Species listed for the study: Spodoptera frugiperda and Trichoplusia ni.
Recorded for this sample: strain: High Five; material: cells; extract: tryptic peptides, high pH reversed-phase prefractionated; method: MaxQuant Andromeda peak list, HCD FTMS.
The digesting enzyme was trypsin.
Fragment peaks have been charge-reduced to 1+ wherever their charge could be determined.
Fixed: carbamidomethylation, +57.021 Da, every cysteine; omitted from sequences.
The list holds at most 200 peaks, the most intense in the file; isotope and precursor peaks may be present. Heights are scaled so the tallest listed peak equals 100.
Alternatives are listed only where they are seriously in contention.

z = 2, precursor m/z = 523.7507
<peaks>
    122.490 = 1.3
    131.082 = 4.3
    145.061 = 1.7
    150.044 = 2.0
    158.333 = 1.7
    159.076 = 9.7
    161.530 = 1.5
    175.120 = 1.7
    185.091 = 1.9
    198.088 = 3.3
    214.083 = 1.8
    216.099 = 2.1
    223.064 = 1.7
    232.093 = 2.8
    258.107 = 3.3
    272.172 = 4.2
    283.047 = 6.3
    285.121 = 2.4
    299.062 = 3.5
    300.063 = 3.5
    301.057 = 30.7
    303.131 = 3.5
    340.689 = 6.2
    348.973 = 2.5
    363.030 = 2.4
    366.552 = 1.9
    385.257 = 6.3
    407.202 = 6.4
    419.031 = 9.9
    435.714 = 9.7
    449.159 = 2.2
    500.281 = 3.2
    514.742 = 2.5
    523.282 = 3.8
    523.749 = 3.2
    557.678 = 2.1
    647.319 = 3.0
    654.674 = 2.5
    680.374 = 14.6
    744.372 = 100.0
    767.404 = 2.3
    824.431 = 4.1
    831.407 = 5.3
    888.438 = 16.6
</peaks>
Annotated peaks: 744.37 (y6+), 888.44 (y8+), 680.37 (y6-CH4SO+), 159.08 (b2+), 435.71 (y8-H2O++), 407.20 (y7-H2O++), 385.26 (y3+), 831.41 (y7+), 131.08 (a2+), 272.17 (y2+), 824.43 (y8-CH4SO+), 303.13 (b4+), 198.09 (b3-H2O+), 523.75 (precursor++), 500.28 (y4+), 647.32 (y5+), 232.09 (int(SGS)), 514.74 (precursor-H2O++), 285.12 (b4-H2O+), 767.40 (y7-CH4SO+), 216.10 (b3+), 185.09 (int(SP)), 214.08 (int(SGS-H2O)), 175.12 (y1+), 145.06 (int(SG))
Top hit: ASGSPM(+15.99)DLPR (prob. 0.99)
PTMs: oxidation on M6 | Chemical formula: C42H71N13O16S | Precursor error: +0.6 ppm | Explained intensity: 71% | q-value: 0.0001 | Protein's organism: Trichoplusia ni